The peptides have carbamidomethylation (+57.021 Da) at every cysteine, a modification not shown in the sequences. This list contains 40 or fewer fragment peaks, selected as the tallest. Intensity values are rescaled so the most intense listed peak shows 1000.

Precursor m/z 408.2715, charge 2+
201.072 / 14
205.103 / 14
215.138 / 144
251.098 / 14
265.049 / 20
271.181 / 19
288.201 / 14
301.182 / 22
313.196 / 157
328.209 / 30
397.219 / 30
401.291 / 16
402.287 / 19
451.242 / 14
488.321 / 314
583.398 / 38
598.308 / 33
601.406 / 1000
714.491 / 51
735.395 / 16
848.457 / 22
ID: TLLSILR
Conf.: almost certain, 99%
Calculated mass: 814.5276 Da
Precursor mass error: +1.0 ppm
Explained intensity: 80%
Matched peaks:
- b2, 215.138
- y2-NH3, 271.181
- y2, 288.201
- y3, 401.291
- y4, 488.321
- y5-H2O, 583.398
- y5, 601.406
- y6, 714.491

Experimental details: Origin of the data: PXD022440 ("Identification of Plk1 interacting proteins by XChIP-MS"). The sample was taken from Xenopus laevis. Formaldehyde cross-linked nuclei, sonication, immunoprecipitation with anti-Plk1 or pre-immune serum on protein A Sepharose, short SDS-PAGE, in-gel trypsin digestion; nanoRSLC C18 75 cm, 180 min gradient, TripleTOF 4600, DDA top 20 CID. Sample conditions: material: chromatin immunoprecipitate from sperm nuclei replicated in egg extract; extract: formaldehyde cross-linked chromatin immunoprecipitation, in-gel tryptic digest. The enzyme used for digestion was trypsin. Data were collected on TripleTOF 4600.